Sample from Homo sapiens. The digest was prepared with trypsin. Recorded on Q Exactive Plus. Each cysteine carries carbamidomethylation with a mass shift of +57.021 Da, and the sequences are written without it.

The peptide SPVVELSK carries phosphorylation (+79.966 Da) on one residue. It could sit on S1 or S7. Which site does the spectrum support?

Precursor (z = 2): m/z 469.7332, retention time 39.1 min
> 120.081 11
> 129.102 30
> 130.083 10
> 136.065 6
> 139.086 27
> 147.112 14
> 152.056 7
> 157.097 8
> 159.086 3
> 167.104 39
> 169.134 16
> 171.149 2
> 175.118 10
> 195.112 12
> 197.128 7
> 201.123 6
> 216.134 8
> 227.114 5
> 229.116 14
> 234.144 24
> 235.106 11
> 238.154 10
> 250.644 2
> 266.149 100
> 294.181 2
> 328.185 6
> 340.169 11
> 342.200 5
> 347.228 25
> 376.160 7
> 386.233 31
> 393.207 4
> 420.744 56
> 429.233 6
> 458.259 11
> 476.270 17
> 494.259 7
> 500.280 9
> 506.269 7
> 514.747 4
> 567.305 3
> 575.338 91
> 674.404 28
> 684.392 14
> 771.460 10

The site is S1, that is, S[+79.9663]PVVELSK. Take y7^2 at 386.233, y5 at 575.338 and y6 at 674.404: this evidence fits S1 and not S7.

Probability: 99%
Ion assignments:
y1-18: 129.102
y1: 147.112
PV-28 internal: 169.134
PV internal: 197.128
LS internal: 201.123
y2-18: 216.134
VE internal: 229.116
y2: 234.144
b3-98: 266.149
VVE internal: 328.185
VEL internal: 342.200
y3: 347.228
y7^2: 386.233
p-98^2: 420.744
VELS internal: 429.233
y4-18: 458.259
y4: 476.270
b5-98: 494.259
y5: 575.338
y6: 674.404
y7: 771.460